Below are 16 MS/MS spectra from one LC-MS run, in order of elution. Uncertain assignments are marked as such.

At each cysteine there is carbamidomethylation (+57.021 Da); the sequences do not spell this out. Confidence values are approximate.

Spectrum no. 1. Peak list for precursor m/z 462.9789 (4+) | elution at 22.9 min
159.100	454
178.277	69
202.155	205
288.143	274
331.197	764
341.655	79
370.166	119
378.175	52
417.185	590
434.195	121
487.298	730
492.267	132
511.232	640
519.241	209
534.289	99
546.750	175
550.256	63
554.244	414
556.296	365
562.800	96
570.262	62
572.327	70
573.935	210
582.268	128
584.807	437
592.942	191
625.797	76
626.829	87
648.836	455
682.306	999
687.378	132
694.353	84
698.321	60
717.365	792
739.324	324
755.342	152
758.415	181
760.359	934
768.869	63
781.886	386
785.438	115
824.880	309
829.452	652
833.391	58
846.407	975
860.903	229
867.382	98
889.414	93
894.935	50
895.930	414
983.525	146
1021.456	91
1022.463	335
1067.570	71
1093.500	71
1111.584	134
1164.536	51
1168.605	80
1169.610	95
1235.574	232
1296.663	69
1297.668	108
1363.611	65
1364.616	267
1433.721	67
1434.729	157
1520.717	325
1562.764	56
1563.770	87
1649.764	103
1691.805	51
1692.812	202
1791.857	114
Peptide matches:
1. LAEREAAAGPQGQHEER: 0.99
Measured neutral mass: 1847.886 Da
Peak assignments:
* 682.306 = z5
* 846.407 = c16++
* 760.359 = z14++
* 717.365 = c14++
* 331.197 = c3
* 487.298 = c4
* 829.452 = c8
* 511.232 = z9++
* 417.185 = z3
* 648.836 = c13++
* 159.100 = z1
* 584.807 = c12++
* 554.244 = z4
* 781.886 = c15++
* 556.296 = c11++
* 1022.463 = z9+H
* 1520.717 = z14+H
* 739.324 = z6
* 824.880 = z15++
* 288.143 = z2
* 1364.616 = z13+H
* 1235.574 = z12+H
* 573.935 = z16+++
* 202.155 = c2
* 758.415 = c7
* 546.750 = z10++
* 755.342 = y6
* 983.525 = c10
* 1111.584 = c11
* 687.378 = c6
* 492.267 = c10++
* 582.268 = z11++
* 434.195 = z7++
* 370.166 = z6++
* 1297.668 = c13 13C
* 1649.764 = z15+H
* 867.382 = z7
* 1169.610 = c12 13C
* 1021.456 = z9
* 1563.770 = c15 13C
* 1168.605 = c12
* 341.655 = z5++
* 1093.500 = z10+H
* 1296.663 = c13
* 1433.721 = c14
* 1363.611 = z13
* 550.256 = z15+++
* 570.262 = y4
* 698.321 = y5
* 1562.764 = c15
* 1164.536 = z11+H
* 1691.805 = c16

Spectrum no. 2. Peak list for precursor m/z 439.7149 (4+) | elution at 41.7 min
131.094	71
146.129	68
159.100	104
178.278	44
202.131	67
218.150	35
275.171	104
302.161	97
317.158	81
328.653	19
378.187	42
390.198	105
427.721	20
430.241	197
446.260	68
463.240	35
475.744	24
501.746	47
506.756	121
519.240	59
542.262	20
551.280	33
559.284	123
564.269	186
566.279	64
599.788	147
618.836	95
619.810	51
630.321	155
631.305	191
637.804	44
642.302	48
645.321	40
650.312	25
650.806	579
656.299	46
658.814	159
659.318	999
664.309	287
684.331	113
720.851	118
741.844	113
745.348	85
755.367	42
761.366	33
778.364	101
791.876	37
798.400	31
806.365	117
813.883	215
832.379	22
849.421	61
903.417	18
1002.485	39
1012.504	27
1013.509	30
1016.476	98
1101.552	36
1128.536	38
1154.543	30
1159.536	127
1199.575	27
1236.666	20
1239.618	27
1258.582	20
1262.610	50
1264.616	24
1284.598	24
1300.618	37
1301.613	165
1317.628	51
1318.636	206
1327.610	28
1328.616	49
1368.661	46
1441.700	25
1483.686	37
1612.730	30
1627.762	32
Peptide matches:
1. KEDEHVVASDAELDAK: 0.99
Measured neutral mass: 1754.830 Da
Peak assignments:
* 664.309 = c12++
* 813.883 = c15++
* 430.241 = z4
* 564.269 = c10++
* 630.321 = z6
* 599.788 = c11++
* 559.284 = z5
* 506.756 = c9++
* 720.851 = c13++
* 806.365 = z15++
* 684.331 = z13++
* 741.844 = z14++
* 390.198 = c3
* 275.171 = c2
* 778.364 = c14++
* 745.348 = z7
* 317.158 = z3
* 131.094 = z1
* 446.260 = y4
* 146.129 = c1
* 202.131 = z2
* 519.240 = c4
* 619.810 = z12++
* 501.746 = z10++
* 656.299 = c5
* 1368.661 = z13+H
* 755.367 = c6
* 378.187 = c6++
* 1002.485 = z10
* 1483.686 = z14+H
* 1101.552 = z11
* 218.150 = y2
* 463.240 = c8++
* 551.280 = z11++
* 761.366 = y7
* 1013.509 = c9 13C
* 1612.730 = z15+H
* 1327.610 = c12
* 1012.504 = c9
* 1239.618 = z12+H
* 832.379 = z8
* 427.721 = c7++
* 328.653 = c5++
* 903.417 = z9

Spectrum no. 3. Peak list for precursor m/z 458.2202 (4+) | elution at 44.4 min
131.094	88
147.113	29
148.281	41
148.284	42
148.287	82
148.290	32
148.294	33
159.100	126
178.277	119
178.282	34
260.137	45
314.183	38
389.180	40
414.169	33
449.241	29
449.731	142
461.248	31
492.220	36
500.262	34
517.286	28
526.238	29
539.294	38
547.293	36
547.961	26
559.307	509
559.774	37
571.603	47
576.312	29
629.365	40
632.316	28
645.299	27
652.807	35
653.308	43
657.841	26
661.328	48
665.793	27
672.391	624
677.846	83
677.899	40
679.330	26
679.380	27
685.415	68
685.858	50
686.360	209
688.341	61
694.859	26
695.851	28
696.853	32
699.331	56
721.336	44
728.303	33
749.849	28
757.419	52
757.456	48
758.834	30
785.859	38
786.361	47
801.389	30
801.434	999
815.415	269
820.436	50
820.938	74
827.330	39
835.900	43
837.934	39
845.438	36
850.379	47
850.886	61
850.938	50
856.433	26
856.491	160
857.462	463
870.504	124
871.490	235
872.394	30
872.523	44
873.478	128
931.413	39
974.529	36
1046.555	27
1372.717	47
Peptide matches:
1. TGPFCVDHEPGRAGTTK: 0.90
Measured neutral mass: 1828.852 Da
Peak assignments:
* 131.094 = z1
* 571.603 = z16+++
* 721.336 = c13++
* 931.413 = c8
* 461.248 = z5
* 147.113 = y1
* 749.849 = c14++
* 679.330 = c6

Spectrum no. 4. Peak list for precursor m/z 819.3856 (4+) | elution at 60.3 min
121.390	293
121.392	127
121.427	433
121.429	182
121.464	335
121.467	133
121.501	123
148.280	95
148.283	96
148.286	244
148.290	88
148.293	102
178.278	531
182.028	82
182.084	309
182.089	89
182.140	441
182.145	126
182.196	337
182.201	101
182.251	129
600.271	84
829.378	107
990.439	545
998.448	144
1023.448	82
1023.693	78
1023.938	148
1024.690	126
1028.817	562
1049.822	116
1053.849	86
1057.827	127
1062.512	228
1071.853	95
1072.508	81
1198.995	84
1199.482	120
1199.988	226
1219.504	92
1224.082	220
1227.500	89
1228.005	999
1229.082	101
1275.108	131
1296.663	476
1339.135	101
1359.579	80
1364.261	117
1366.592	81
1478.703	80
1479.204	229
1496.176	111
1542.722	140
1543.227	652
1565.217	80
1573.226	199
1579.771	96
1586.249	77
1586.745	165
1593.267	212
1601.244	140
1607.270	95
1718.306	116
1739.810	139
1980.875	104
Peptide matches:
1. SSEAAHGATLPTRGPELSAQEQM(ox)EGM(ox)LCRK: 0.60
Measured neutral mass: 3273.513 Da
Peak assignments:
* 1028.817 = z28+++
* 990.439 = z17++
* 1296.663 = c13
* 1224.082 = z21++
* 1573.226 = c29++
* 1586.745 = z29++ 13C
* 1542.722 = z28++
* 1057.827 = z29+++
* 829.378 = c9
* 1980.875 = z17+H
* 1579.771 = c16
* 600.271 = c6
* 1586.249 = z29++

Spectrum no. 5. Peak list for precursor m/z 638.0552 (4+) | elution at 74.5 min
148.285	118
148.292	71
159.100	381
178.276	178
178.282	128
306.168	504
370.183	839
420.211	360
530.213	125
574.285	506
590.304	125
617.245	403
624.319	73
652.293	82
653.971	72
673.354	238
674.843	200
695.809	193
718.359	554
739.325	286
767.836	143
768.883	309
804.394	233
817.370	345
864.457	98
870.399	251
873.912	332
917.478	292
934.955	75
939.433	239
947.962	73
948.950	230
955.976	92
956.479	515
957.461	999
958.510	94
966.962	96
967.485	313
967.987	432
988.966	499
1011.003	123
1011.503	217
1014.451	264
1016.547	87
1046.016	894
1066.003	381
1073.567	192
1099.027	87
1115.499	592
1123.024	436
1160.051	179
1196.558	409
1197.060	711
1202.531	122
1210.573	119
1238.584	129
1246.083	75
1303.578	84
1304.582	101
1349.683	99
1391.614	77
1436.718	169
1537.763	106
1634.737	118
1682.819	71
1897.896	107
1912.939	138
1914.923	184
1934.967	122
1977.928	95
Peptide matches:
1. NTHCSRPSGTSTSSGVLMVGPNFR: 0.99
Measured neutral mass: 2548.192 Da
Peak assignments:
* 370.183 = c3
* 1197.060 = c23++ 13C
* 1115.499 = c10
* 718.359 = z14++
* 574.285 = z5
* 306.168 = z2
* 988.966 = c19++
* 1123.024 = c22++
* 967.987 = z19++ 13C
* 1196.558 = c23++
* 617.245 = c5
* 1066.003 = c21++
* 159.100 = z1
* 420.211 = z3
* 817.370 = c16++
* 873.912 = c17++
* 967.485 = z19++
* 768.883 = z15++
* 917.478 = z8
* 739.325 = c14++
* 1014.451 = c9
* 870.399 = c7
* 939.433 = c18++
* 673.354 = z6
* 804.394 = z7
* 1011.503 = z20++ 13C
* 674.843 = z13++
* 695.809 = c13++
* 1073.567 = z10
* 1436.718 = z14+H
* 767.836 = c15++
* 590.304 = y5
* 530.213 = c4
* 1011.003 = z20++
* 1934.967 = z19+H
* 1202.531 = c11
* 1537.763 = z15+H
* 1304.582 = c12 13C
* 1349.683 = z13+H
* 1016.547 = z9
* 1303.578 = c12
* 652.293 = c12++
* 624.319 = z12++

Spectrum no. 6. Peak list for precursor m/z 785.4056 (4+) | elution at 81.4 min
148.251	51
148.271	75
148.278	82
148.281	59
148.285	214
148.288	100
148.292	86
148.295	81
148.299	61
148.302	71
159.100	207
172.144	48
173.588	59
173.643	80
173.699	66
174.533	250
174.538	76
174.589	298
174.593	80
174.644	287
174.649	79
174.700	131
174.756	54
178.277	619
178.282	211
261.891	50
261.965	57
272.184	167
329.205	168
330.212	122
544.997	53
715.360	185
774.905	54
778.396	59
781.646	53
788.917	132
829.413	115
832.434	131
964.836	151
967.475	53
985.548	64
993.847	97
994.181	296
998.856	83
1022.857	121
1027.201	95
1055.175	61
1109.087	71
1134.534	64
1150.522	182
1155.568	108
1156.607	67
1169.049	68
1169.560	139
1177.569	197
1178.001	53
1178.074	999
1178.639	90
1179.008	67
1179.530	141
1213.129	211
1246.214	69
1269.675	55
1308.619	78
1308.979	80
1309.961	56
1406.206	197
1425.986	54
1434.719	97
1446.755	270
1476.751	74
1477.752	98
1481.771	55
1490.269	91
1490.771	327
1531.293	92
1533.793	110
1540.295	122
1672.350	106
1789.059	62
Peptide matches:
1. GSSGPAQINQVVSHPSQPLTITAHDDRGIR: 0.90
Measured neutral mass: 3137.593 Da
Peak assignments:
* 1213.129 = c24++
* 159.100 = z1
* 1406.206 = c27++
* 329.205 = z3
* 272.184 = z2
* 788.917 = z14++
* 832.434 = z15++
* 330.212 = z3+H
* 829.413 = c9
* 1477.752 = c15 13C
* 1434.719 = c28++
* 1476.751 = c15
* 1109.087 = c22++
* 1269.675 = z23++

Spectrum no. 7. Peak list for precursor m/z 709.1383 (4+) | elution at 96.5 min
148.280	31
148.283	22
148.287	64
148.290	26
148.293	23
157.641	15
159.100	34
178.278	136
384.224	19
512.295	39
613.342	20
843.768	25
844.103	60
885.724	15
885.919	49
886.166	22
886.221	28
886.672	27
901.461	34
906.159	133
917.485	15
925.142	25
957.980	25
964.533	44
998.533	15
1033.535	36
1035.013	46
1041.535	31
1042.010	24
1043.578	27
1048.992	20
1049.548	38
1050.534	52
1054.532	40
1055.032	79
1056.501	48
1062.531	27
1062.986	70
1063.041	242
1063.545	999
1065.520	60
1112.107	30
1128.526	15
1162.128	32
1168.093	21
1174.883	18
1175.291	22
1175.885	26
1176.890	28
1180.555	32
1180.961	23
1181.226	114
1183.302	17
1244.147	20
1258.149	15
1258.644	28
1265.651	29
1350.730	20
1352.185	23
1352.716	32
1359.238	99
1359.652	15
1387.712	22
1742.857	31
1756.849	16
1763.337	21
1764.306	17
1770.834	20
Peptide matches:
1. TSPTLQVITLASGNVPHHTIHTQPVGK: 0.60
Measured neutral mass: 2832.524 Da
Peak assignments:
* 906.159 = z26+++
* 964.533 = z9
* 512.295 = z5
* 1162.128 = c22++
* 1352.716 = c26++
* 613.342 = z6

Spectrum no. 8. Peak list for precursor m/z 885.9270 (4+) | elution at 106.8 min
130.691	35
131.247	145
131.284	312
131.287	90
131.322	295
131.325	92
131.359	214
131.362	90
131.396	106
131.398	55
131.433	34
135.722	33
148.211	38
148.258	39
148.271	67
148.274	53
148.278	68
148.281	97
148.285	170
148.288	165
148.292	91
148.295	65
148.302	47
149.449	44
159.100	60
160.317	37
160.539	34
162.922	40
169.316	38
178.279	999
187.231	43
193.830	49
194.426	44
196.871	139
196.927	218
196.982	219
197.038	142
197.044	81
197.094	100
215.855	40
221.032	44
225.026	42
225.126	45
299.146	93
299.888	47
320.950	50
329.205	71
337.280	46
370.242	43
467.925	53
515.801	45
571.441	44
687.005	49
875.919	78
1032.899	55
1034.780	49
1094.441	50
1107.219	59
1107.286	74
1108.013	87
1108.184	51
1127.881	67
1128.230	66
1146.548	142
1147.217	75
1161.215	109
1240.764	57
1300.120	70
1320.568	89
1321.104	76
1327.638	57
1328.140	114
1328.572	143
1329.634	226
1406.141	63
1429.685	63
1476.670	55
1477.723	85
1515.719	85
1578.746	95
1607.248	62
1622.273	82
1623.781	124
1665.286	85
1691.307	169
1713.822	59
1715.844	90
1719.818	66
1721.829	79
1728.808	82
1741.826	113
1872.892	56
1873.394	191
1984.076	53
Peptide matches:
1. SGHSDSNGFAGHINLPDLVQQSHSPAGTPTEGLGR: 0.60
Measured neutral mass: 3539.679 Da
Peak assignments:
* 1146.548 = z34+++
* 1578.746 = c31++
* 299.146 = c3
* 1477.723 = z29++
* 1622.273 = z32++
* 329.205 = z3
* 1607.248 = c32++
* 159.100 = z1

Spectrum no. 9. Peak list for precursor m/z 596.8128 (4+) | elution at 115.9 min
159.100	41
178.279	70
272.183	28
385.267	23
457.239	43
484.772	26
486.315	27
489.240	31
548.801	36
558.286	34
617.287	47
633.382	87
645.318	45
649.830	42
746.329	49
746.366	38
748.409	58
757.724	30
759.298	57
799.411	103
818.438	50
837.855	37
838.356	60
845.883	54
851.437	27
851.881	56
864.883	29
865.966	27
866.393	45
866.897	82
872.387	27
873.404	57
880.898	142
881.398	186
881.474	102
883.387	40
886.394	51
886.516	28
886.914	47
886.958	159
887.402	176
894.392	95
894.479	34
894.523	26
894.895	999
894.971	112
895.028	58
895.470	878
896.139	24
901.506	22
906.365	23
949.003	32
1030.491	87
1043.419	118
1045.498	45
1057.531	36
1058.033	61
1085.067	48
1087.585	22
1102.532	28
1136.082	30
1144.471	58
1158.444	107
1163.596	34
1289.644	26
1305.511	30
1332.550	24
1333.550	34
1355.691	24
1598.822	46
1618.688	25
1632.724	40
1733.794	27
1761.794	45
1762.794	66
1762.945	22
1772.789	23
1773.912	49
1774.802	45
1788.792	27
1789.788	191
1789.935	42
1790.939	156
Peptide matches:
1. EADRLVSLWDSQVEQSRPRL: 0.90
Measured neutral mass: 2383.222 Da
Peak assignments:
* 799.411 = z13++
* 1058.033 = c18++ 13C
* 1598.822 = z13+H
* 649.830 = z11++
* 548.801 = z9++
* 1057.531 = c18++
* 949.003 = z16++
* 489.240 = c4
* 272.183 = z2
* 484.772 = z8++
* 1289.644 = c11
* 901.506 = c8
* 1087.585 = c9

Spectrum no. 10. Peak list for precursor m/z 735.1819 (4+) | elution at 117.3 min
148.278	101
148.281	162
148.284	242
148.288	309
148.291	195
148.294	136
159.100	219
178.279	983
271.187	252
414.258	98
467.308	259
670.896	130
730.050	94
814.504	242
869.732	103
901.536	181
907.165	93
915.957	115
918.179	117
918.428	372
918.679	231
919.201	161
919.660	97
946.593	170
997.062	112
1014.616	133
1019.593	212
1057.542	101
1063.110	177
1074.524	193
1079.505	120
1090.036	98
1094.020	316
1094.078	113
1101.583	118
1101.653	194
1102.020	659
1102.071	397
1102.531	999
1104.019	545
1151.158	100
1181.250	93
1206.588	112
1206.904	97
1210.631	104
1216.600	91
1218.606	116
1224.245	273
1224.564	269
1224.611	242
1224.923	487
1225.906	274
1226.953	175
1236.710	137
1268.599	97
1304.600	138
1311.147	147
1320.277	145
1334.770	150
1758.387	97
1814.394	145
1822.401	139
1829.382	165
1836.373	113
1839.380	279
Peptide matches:
1. RPVPLPHSLSIPVTSEPPALPPKPLAAR: 0.90
Measured neutral mass: 2936.698 Da
Peak assignments:
* 467.308 = c4
* 271.187 = c2
* 814.504 = c7
* 159.100 = z1
* 1019.593 = z20++
* 1101.653 = c10
* 901.536 = c8
* 1063.110 = z21++
* 946.593 = z9
* 1334.770 = z26++
* 1236.710 = z24++
* 1014.616 = c9
* 670.896 = z13++
* 997.062 = c19++
* 414.258 = z4

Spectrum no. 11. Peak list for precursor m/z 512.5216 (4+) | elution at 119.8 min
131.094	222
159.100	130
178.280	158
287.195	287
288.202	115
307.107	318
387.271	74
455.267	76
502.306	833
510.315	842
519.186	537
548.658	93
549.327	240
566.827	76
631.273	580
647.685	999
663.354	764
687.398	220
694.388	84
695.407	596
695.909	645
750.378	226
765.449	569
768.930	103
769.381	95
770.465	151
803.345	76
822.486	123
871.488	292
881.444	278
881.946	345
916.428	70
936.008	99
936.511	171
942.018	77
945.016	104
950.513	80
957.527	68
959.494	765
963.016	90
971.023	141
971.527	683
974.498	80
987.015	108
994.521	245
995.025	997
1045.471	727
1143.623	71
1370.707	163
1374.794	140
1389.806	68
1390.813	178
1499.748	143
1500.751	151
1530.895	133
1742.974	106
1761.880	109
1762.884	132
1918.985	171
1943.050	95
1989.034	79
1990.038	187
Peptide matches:
1. CEDPRQLELLVEYVRK: 0.99
Measured neutral mass: 2046.057 Da
Peak assignments:
* 502.306 = z8++
* 959.494 = c15++
* 1045.471 = c8
* 765.449 = z12++
* 519.186 = c4
* 881.946 = c14++ 13C
* 307.107 = c2
* 871.488 = z14++
* 287.195 = z2
* 881.444 = c14++
* 549.327 = z4
* 750.378 = c12++
* 131.094 = z1
* 687.398 = z11++
* 936.511 = z15++ 13C
* 1370.707 = c11
* 1500.751 = c12 13C
* 1499.748 = c12
* 1374.794 = z11+H
* 1530.895 = z12+H
* 1762.884 = c14 13C
* 288.202 = z2+H
* 1761.880 = c14
* 1742.974 = z14+H
* 936.008 = z15++
* 694.388 = y5
* 566.827 = z9++
* 803.345 = c6
* 387.271 = z3+H
* 916.428 = c7
* 1389.806 = y11

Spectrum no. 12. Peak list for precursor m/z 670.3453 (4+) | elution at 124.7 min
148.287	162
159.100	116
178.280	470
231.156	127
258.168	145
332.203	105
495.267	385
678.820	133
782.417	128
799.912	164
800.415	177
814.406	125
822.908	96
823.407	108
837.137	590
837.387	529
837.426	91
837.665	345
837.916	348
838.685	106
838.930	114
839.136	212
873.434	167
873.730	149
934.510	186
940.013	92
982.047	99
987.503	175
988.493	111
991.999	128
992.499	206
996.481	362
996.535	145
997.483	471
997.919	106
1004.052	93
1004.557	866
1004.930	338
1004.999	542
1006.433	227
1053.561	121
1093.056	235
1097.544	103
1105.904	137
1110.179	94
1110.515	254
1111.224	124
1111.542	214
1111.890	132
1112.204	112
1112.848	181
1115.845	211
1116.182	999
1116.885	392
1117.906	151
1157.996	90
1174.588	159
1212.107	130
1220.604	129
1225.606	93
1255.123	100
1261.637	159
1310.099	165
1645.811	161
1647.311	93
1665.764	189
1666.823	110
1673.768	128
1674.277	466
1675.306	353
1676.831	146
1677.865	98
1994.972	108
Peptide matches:
1. RGTYLPQTYIIQEEM(ox)VVTEHVR: 0.90
Measured neutral mass: 2677.352 Da
Peak assignments:
* 495.267 = c4
* 1093.056 = z18++
* 934.510 = c8
* 873.434 = z14++
* 1174.588 = z19++
* 258.168 = z2
* 678.820 = z11++
* 231.156 = c2
* 159.100 = z1
* 332.203 = c3

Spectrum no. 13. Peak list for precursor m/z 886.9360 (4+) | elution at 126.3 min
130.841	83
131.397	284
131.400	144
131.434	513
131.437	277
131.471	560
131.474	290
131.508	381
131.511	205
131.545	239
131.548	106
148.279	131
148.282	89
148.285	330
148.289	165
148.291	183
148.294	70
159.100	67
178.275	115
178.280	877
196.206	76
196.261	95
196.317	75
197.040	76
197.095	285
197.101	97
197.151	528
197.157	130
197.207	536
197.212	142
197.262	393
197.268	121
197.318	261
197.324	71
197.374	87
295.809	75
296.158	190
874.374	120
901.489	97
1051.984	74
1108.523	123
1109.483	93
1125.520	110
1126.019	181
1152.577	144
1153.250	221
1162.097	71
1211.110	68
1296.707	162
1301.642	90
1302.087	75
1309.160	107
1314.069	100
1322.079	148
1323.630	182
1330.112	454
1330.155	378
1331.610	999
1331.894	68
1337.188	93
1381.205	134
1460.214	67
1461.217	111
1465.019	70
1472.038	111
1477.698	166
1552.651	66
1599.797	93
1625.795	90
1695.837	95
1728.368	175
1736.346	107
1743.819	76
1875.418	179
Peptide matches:
1. M(ox)PSSVPLRAPVQFTFSPHGGPVYSVSCSPFHR: 0.90
Measured neutral mass: 3543.715 Da
Peak assignments:
* 296.158 = z2
* 1126.019 = z20++ 13C
* 1296.707 = c12
* 874.374 = z7
* 1125.520 = z20++
* 901.489 = c8
* 1625.795 = c30++
* 1051.984 = z19++
* 1162.097 = c22++
* 159.100 = z1
* 1460.214 = c27++

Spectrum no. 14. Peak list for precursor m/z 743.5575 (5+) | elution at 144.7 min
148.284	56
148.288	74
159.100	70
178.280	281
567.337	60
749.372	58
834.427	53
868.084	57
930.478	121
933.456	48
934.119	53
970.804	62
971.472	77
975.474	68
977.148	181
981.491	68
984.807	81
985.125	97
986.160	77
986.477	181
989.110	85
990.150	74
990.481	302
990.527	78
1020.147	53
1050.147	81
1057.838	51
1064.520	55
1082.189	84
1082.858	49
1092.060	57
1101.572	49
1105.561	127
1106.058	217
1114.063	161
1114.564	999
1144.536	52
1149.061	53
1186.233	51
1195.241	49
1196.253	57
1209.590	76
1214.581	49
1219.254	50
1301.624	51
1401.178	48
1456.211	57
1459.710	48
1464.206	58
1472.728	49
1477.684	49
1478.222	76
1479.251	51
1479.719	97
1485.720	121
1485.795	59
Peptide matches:
1. DNIQGLEETPSWEHILFTCCHNQHLALPPTR: 0.60
Measured neutral mass: 3712.751 Da
Peak assignments:
* 1050.147 = c26+++
* 159.100 = z1
* 567.337 = z5
* 1064.520 = c18++
* 1144.536 = c19++
* 1186.233 = c30+++

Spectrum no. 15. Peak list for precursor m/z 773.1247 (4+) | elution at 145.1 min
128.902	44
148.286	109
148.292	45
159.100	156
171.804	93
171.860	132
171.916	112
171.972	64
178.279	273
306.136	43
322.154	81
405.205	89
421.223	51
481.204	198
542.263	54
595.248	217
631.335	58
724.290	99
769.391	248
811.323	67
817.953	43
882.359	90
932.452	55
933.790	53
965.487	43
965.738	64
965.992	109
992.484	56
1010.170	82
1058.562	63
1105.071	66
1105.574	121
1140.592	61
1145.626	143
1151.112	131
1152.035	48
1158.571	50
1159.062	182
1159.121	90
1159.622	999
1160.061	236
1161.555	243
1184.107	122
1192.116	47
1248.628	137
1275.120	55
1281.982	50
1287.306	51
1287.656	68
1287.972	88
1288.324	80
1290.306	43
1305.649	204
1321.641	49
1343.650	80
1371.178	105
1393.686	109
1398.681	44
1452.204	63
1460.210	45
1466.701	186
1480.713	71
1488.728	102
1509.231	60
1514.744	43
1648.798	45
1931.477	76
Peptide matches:
1. GGGYENESAYPNAELIFLEIHNIHVM(ox)R: 0.90
Measured neutral mass: 3088.470 Da
Peak assignments:
* 769.391 = z6
* 1161.555 = c21++
* 595.248 = c6
* 1305.649 = z22++
* 481.204 = c5
* 1466.701 = c26++
* 159.100 = z1
* 1248.628 = z21++
* 1184.107 = z20++
* 1105.574 = z18++ 13C
* 724.290 = c7
* 882.359 = c9
* 405.205 = z3
* 322.154 = y2
* 1343.650 = c24++
* 811.323 = c8
* 1105.071 = z18++
* 1140.592 = z19++
* 631.335 = z10++
* 1275.120 = c23++
* 542.263 = z4
* 421.223 = z10+++
* 817.953 = z13++
* 306.136 = z2

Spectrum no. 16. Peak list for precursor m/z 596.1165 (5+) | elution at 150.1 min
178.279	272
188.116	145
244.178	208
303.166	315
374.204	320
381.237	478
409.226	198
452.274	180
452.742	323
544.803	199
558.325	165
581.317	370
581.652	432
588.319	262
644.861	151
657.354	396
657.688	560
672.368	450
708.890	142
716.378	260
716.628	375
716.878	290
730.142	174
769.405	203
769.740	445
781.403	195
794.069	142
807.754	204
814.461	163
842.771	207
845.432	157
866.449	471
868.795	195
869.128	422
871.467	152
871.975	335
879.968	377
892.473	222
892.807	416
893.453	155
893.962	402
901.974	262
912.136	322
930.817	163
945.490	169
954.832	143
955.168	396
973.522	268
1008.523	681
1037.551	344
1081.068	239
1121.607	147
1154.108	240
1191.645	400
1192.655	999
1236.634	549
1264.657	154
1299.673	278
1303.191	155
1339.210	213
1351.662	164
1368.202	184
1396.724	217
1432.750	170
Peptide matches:
1. EPLLM(ox)SISTNLKNSFASALRTASPQQR: 0.60
Measured neutral mass: 2975.546 Da
Peak assignments:
* 1037.551 = z19++
* 912.136 = z25+++
* 1081.068 = z20++
* 781.403 = c14++
* 708.890 = z13++

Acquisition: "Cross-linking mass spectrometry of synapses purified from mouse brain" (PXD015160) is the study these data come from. Sampled organism(s): Mus musculus. Sample conditions: material: hippocampal synaptosomes; treatment: DSSO cross-linking. Digest: trypsin. How were the spectra acquired? On LTQ Orbitrap, using ETD.